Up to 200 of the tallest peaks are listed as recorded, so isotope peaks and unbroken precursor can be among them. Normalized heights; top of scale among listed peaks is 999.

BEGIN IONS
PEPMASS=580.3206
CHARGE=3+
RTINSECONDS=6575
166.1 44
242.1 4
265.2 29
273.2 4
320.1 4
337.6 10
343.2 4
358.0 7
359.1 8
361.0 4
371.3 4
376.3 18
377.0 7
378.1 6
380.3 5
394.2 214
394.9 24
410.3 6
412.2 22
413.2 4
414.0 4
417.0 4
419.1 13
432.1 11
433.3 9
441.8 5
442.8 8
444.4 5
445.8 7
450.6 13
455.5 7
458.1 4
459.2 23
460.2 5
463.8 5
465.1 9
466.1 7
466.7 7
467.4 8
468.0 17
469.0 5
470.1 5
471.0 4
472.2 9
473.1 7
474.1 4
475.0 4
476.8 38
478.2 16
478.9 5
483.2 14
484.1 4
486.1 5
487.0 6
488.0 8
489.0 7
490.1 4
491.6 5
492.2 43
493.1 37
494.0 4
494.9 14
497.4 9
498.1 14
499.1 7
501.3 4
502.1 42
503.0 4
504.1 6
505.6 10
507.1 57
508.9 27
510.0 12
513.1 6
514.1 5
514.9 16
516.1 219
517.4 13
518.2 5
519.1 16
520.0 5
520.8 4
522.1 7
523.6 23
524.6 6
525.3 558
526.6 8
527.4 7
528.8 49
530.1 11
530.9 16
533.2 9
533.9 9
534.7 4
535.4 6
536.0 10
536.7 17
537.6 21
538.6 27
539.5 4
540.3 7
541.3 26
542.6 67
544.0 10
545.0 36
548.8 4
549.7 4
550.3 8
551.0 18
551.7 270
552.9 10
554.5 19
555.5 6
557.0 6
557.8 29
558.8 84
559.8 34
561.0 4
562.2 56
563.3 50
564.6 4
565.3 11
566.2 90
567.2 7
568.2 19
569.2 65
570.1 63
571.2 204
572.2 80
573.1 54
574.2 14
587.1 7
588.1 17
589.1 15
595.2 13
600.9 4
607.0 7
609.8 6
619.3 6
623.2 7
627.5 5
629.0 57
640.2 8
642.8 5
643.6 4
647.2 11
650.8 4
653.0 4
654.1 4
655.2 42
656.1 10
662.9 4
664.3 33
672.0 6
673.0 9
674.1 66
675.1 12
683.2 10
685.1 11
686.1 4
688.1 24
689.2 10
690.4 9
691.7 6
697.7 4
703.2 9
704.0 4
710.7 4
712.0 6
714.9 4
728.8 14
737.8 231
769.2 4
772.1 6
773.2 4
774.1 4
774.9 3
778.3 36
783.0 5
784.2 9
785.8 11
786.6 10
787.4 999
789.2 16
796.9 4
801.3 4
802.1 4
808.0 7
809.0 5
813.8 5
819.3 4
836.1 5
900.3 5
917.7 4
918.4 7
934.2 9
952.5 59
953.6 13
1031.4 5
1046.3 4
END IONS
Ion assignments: 166.1: y_1 +F | 265.2: y_2 +V | 412.2: y_3 +F | 952.5: y_9 | 528.8: b_8^2 | 629.0: b_10^2 +VT | 664.3: b_11^2 +A | 737.8: b_12^2 +F | 566.2: y_5-H2O | 394.2: y_3-H2O or b_5^2 | 787.4: b_5 or b_13^2 | 413.2: y_3+i | 567.2: y_5-H2O+i | 953.6: y_9+i
Shortlist: {"[TMT6plex]-SEVEIPATVTAFVF": 0.99}
Mods: a TMT 6/10/11-plex tag on the N-terminus; Calculated mass: 1737.9392 Da; Precursor error: +0.4 ppm; Share of listed intensity explained: 34%; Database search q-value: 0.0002; Taxon: Mus musculus; Neutral mass: 1737.940 Da; Residues the ladder does not order: S1-I5, P6-T8, V9-T10

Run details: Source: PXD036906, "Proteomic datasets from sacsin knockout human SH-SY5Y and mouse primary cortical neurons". Taxonomy: Mus musculus. Cleaved with trypsin. The peptide ions were fragmented by CID. Low-resolution MS/MS; allow 0.5 m/z on fragment masses.